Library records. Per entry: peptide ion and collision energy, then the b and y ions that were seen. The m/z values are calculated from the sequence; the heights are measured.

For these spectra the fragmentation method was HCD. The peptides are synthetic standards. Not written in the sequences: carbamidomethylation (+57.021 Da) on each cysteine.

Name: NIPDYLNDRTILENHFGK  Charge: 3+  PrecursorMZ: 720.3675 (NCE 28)
147.113; 7 (y1) / 204.134; 12 (y2) / 228.134; 118 (b2) / 351.203; 32 (y3) / 488.262; 20 (y4) / 602.305; 29 (y5) / 607.836; 20 (y10++) / 722.371; 36 (y12++) /
731.347; 7 (y6) / 778.913; 33 (y13++) / 844.431; 25 (y7) / 860.444; 130 (y14++) / 917.958; 54 (y15++) / 966.484; 1000 (y16++) / 1214.664; 21 (y10)

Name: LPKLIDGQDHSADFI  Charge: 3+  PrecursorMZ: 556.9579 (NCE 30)
132.102; 456 (y1) / 211.144; 53 (b2) / 279.170; 94 (y2) / 339.239; 92 (b3) / 452.323; 107 (b4) / 559.304; 40 (b10++) / 565.407; 55 (b5) / 602.820; 40 (b11++) /
638.338; 55 (b12++) / 680.434; 56 (b6) / 695.852; 1000 (b13++) / 769.386; 379 (b14++) / 778.391; 14 (y14++) / 980.541; 17 (b9)

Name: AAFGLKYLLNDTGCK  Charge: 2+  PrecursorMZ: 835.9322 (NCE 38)
147.113; 1000 (y1) / 307.143; 598 (y2) / 347.171; 541 (b4) / 364.165; 363 (y3) / 460.255; 193 (b5) / 465.213; 797 (y4) / 580.240; 292 (y5) / 694.282; 361 (y6) /
807.367; 421 (y7) / 920.451; 269 (y8) / 1083.514; 278 (y9) / 1211.609; 221 (y10)

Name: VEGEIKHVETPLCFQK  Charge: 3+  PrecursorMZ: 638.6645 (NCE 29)
147.113; 77 (y1) / 229.118; 336 (b2) / 275.171; 36 (y2) / 286.140; 33 (b3) / 396.707; 136 (y6++) / 397.214; 70 (b7++) / 415.182; 31 (b4) / 422.240; 52 (y3) /
446.748; 32 (b8++) / 447.231; 44 (y7++) / 511.269; 75 (b9++) / 528.266; 8 (b5) / 561.793; 64 (b10++) / 582.270; 82 (y4) / 610.320; 10 (b11++) / 629.816; 139 (y10++) /
666.862; 27 (b12++) / 693.864; 93 (y11++) / 695.354; 49 (y5) / 746.877; 40 (b13++) / 750.406; 110 (y12++) / 792.407; 341 (y6) / 793.420; 200 (b7) / 814.927; 24 (y13++) /
820.411; 19 (b14++) / 843.438; 1000 (y14++) / 884.440; 18 (b15++) / 892.489; 18 (b8) / 893.455; 185 (y7) / 907.959; 422 (y15++) / 1021.531; 21 (b9) / 1022.498; 172 (y8) /
1121.566; 106 (y9) / 1122.579; 74 (b10) / 1258.625; 142 (y10) / 1386.720; 10 (y11)

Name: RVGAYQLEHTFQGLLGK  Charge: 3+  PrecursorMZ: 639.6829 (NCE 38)
147.113; 525 (y1) / 204.134; 1000 (y2) / 244.166; 25 (y5++) / 274.153; 28 (b5++) / 317.218; 383 (y3) / 338.182; 74 (b6++) / 384.235; 301 (b4) / 394.724; 28 (b7++) /
430.302; 37 (y4) / 459.246; 23 (b8++) / 487.324; 145 (y5) / 527.775; 526 (b9++) / 547.299; 477 (b5) / 565.304; 96 (y10++) / 578.299; 673 (b10++) / 615.382; 50 (y6) /
651.833; 213 (b11++) / 675.357; 685 (b6) / 715.862; 273 (b12++) / 744.373; 628 (b13++) / 762.451; 149 (y7) / 788.441; 334 (b7) / 800.915; 58 (b14++) / 863.499; 181 (y8) /
917.484; 986 (b8) / 1000.557; 88 (y9) / 1054.543; 143 (b9) / 1155.591; 38 (b10) / 1302.659; 33 (b11) / 1487.739; 19 (b13)

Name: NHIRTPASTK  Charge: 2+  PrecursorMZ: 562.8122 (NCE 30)
147.113; 1000 (y1) / 248.160; 298 (y2) / 252.109; 609 (b2) / 335.193; 95 (y3) / 365.193; 87 (b3) / 489.759; 124 (b9++) / 503.282; 122 (y5) / 505.791; 284 (y9++) /
760.431; 135 (y7) / 790.432; 260 (b7) / 873.515; 448 (y8) / 877.464; 363 (b8) / 978.512; 159 (b9)

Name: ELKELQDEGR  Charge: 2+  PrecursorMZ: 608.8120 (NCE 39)
175.119; 227 (y1) / 232.140; 516 (y2) / 243.134; 53 (b2) / 361.183; 940 (y3) / 371.229; 90 (b3) / 476.210; 288 (y4) / 487.749; 168 (y8++) / 500.271; 94 (b4) /
544.291; 14 (y9++) / 604.269; 400 (y5) / 613.356; 6 (b5) / 717.353; 1000 (y6) / 846.395; 1000 (y7) / 974.490; 325 (y8) / 985.484; 5 (b8) / 1087.574; 5 (y9)

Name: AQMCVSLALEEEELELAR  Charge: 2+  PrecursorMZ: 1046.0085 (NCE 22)
175.119; 198 (y1) / 200.103; 270 (b2) / 246.156; 155 (y2) / 331.143; 72 (b3) / 359.240; 255 (y3) / 488.283; 244 (y4) / 491.174; 204 (b4) / 590.242; 371 (b5) /
601.367; 104 (y5) / 677.275; 165 (b6) / 730.409; 90 (y6) / 790.359; 338 (b7) / 859.452; 201 (y7) / 861.396; 390 (b8) / 880.940; 60 (y15++) / 946.461; 336 (y16++) /
974.480; 318 (b9) / 988.495; 339 (y8) / 1010.490; 55 (y17++) / 1103.522; 180 (b10) / 1117.537; 742 (y9) / 1230.621; 876 (y10) / 1232.565; 74 (b11) / 1301.658; 995 (y11) /
1361.608; 58 (b12) / 1414.742; 289 (y12) / 1490.650; 79 (b13) / 1501.774; 1000 (y13) / 1600.843; 157 (y14) / 1603.734; 52 (b14) / 1732.777; 92 (b15) / 1760.874; 126 (y15) /
1891.914; 129 (y16)

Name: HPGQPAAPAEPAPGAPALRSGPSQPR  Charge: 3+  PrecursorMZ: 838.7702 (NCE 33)
175.119; 57 (y1) / 235.119; 1000 (b2) / 272.172; 59 (y2) / 292.140; 44 (b3) / 420.199; 141 (b4) / 659.326; 52 (b7) / 728.369; 50 (y7) / 779.926; 694 (y16++) /
827.416; 52 (b9) / 844.447; 82 (y17++) / 879.966; 48 (y18++) / 928.492; 977 (y19++) / 956.458; 64 (b10) / 964.011; 225 (y20++) / 999.529; 103 (y21++) / 1048.056; 996 (y22++) /
1112.085; 135 (y23++) / 1140.596; 633 (y24++) / 1189.122; 124 (y25++)

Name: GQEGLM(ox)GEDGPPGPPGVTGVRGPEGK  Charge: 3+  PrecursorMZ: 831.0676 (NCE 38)
147.113; 94 (y1) / 186.087; 615 (b2) / 204.134; 165 (y2) / 315.130; 130 (b3) / 372.151; 71 (b4) / 400.225; 28 (y8++) / 430.230; 56 (y4) / 450.749; 69 (y9++) /
485.235; 53 (b5) / 487.251; 147 (y5) / 528.793; 52 (y11++) / 577.320; 328 (y12++) / 625.846; 800 (y13++) / 632.271; 38 (b6) / 643.352; 140 (y6) / 654.357; 81 (y14++) /
702.883; 177 (y15++) / 742.421; 130 (y7) / 751.410; 695 (y16++) / 779.920; 221 (y17++) / 799.442; 294 (y8) / 837.434; 38 (y18++) / 900.490; 527 (y9) / 930.466; 51 (y20++) /
990.383; 73 (b10) / 999.558; 81 (y10) / 1056.580; 281 (y11) / 1153.632; 1000 (y12) / 1241.510; 38 (b13) / 1250.685; 499 (y13) / 1307.707; 395 (y14) / 1404.759; 595 (y15) /
1501.812; 72 (y16) / 1558.834; 63 (y17)

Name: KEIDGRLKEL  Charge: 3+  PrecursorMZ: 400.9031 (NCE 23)
132.102; 98 (y1) / 258.145; 15 (b2) / 261.145; 15 (y2) / 350.193; 7 (b6++) / 358.227; 1000 (y6++) / 371.229; 15 (b3) / 406.735; 36 (b7++) / 415.740; 43 (y7++) /
470.782; 66 (b8++) / 472.282; 220 (y8++) / 486.256; 272 (b4) / 502.324; 11 (y4) / 535.304; 142 (b9++) / 536.803; 415 (y9++) / 699.378; 14 (b6) / 715.446; 23 (y6) /
812.462; 63 (b7) / 830.473; 92 (y7)

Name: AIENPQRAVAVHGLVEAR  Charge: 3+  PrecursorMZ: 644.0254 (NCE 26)
175.119; 2 (y1) / 185.128; 11 (b2) / 246.156; 30 (y2) / 314.171; 2 (b3) / 375.199; 1 (y3) / 391.219; 41 (y7++) / 428.214; 2 (b4) / 440.735; 10 (b8++) /
474.267; 6 (y4) / 476.272; 9 (y9++) / 490.270; 8 (b9++) / 525.788; 18 (b10++) / 561.325; 2 (y11++) / 575.322; 5 (b11++) / 587.351; 7 (y5) / 643.852; 88 (b12++) /
644.373; 1000 (y6) / 672.363; 17 (b13++) / 703.405; 2 (y13++) / 728.905; 8 (b14++) / 751.931; 24 (y14++) / 778.439; 6 (b15++) / 781.432; 23 (y7) / 808.953; 17 (y15++) /
842.960; 31 (b16++) / 873.474; 33 (y16++) / 878.479; 2 (b17++) / 880.500; 7 (y8) / 979.532; 4 (b9) / 1050.569; 10 (b10) / 1121.643; 1 (y11) / 1149.637; 24 (b11)